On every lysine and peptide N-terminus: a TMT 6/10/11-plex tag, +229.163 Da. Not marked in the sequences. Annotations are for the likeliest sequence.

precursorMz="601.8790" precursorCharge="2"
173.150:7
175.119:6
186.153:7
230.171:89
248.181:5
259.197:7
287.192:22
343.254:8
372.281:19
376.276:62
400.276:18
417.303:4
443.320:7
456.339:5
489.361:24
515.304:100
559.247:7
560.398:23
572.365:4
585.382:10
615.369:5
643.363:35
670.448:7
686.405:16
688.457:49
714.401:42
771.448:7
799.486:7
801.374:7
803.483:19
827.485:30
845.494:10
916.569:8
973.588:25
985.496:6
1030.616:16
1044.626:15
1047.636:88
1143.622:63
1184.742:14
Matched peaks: 515.30 = b3, 230.17 = tag ion, 376.28 = y1, 688.46 = y4, 714.40 = b5, 643.36 = b4, 827.49 = b6, 489.36 = y2, 560.40 = y3, 287.19 = b1, 803.48 = y5, 372.28 = a2, 400.28 = b2, 686.41 = a5, 916.57 = y6, 799.49 = a6, 670.45 = y4-H2O, 259.20 = a1, 615.37 = a4
Candidate peptides:
1. GLDQALK 0.99
Elemental formula: C48[13C]8H97N11[15N]2O15 | Intensity explained: 64% | Bond coverage: 6 of 6 | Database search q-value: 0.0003 | Measured neutral mass: 1201.743 Da

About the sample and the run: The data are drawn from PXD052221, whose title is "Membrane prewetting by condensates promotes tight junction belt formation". Sample origin: Canis lupus familiaris. Recorded for this sample: strain: MDCK-II. Enzymatic digestion was performed using trypsin. What were the spectra measured on? Orbitrap Fusion Lumos.